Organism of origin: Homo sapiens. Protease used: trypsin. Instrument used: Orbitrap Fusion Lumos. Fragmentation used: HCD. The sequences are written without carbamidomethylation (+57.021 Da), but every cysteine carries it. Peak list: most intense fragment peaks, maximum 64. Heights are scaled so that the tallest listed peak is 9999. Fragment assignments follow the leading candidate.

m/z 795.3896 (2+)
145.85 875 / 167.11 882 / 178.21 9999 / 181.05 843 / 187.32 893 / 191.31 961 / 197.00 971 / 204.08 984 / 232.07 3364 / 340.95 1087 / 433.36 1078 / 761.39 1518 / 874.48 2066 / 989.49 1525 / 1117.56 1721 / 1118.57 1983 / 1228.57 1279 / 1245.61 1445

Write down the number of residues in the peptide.
Number of residues: 12.

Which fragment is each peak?
- y(5)+, 761.39
- y(6)+, 874.48
- y(7)+, 989.49
- y(8)+, 1117.56
- y(9)+, 1245.61
- b(2)+, 232.07
- a(2)+, 204.08
- y(8)+ iso1, 1118.57

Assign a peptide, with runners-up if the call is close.
* ACLQQDLK[+114.0429]QESR | 99%